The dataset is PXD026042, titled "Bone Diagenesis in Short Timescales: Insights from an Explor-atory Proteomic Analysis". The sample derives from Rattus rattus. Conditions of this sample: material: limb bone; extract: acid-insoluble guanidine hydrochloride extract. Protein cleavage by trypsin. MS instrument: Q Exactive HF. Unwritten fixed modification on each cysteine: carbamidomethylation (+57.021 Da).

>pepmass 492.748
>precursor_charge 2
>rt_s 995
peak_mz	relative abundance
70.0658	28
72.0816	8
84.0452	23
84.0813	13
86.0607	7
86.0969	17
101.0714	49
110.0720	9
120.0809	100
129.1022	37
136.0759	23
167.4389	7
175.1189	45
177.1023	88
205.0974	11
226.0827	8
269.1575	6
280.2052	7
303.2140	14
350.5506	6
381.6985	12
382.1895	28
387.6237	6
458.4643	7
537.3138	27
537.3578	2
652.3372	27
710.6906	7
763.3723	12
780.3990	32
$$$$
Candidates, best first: {"GFQDAYKR": "99%"}
Modified residues: none
Chemical formula: C44H65N13O13
Matched intensity: 77%
Cleavages seen: 5 of 7
Observed mass: 983.481 Da
Termini: one end was not made by the enzyme
Ions assigned: 84.0452 [immonium Q-NH3]; 84.0813 [immonium K-NH3]; 101.0714 [immonium Q]; 120.0809 [immonium F]; 136.0759 [immonium Y]; 175.1189 [y1+]; 177.1023 [a2+]; 205.0974 [b2+]; 269.1575 [y4++]; 303.2140 [y2+]; 381.6985 [y6-H2O++]; 382.1895 [y6-NH3++]; 537.3138 [y4+]; 652.3372 [y5+]; 763.3723 [y6-NH3+]; 780.3990 [y6+]